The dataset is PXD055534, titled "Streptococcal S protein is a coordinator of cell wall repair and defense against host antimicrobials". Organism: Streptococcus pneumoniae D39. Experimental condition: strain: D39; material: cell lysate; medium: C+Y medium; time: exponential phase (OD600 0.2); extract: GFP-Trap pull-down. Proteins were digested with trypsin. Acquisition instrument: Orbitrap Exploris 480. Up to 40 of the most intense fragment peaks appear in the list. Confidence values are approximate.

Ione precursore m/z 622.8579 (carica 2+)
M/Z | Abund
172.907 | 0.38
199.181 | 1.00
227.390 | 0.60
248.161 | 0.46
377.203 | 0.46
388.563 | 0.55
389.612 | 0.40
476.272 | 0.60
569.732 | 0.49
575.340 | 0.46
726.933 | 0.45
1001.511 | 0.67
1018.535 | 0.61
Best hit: LLQSDIVVETK
Match probability: 0.99
Modified residues: none | Molecular formula: C55H97N13O19 | Calculated mass: 1243.7024 Da | Precursor mass error: -0.9 ppm | Protein: Hypersensitive-induced reaction protein 4 (SPD_1984, A0A0H2ZQC2) | Species: Streptococcus pneumoniae | Observed mass: 1243.701 Da | Residues the ladder does not order: Q3-I6, T10-K11
Explained peaks: y2 = 248.161 | y3 = 377.203 | y4 = 476.272 | y5 = 575.340 | y9 = 1018.535 | y9-NH3 = 1001.511 | a2 = 199.181